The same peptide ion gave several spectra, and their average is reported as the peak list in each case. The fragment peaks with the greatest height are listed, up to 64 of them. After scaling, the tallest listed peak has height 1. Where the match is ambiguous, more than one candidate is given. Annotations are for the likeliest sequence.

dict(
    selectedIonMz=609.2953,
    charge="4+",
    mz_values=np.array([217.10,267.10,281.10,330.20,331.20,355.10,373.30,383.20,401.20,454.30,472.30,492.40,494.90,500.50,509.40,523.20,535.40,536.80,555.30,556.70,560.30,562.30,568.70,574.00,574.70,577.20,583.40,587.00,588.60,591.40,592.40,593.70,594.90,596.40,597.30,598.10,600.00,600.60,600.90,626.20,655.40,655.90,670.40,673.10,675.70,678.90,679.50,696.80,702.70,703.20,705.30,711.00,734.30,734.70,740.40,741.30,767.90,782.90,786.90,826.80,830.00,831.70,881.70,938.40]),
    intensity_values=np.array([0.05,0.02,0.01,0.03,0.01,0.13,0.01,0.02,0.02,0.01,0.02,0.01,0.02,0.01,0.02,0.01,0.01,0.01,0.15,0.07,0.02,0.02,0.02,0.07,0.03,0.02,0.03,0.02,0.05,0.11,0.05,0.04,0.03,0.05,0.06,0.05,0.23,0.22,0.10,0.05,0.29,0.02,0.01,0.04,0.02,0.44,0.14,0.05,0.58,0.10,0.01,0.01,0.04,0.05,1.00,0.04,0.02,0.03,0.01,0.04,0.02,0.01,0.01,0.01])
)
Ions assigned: {"678.90": "y(18)^3", "702.70": "y(19)^3 +A", "740.40": "y(20)^3 +L", "217.10": "b(2) +SE", "330.20": "b(3) +L", "401.20": "b(4) +A", "472.30": "b(5) +A", "679.50": "y(6)-18", "655.40": "b(7)-18 or y(17)^3"}
Candidates, best first:
#1 SELAASNNQVTHIDQEHPSQTK [high]
Elemental formula: C100H160N32O39 | Bond coverage: 4 of 21 | From protein: Transcriptional repressor tup11 (tup11, Q09715) | Order taken from the database: S1-E2, S6-K22

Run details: Taxonomy: Schizosaccharomyces pombe. Spectra were acquired by CID fragmentation. Low-resolution MS/MS; allow 0.5 m/z on fragment masses.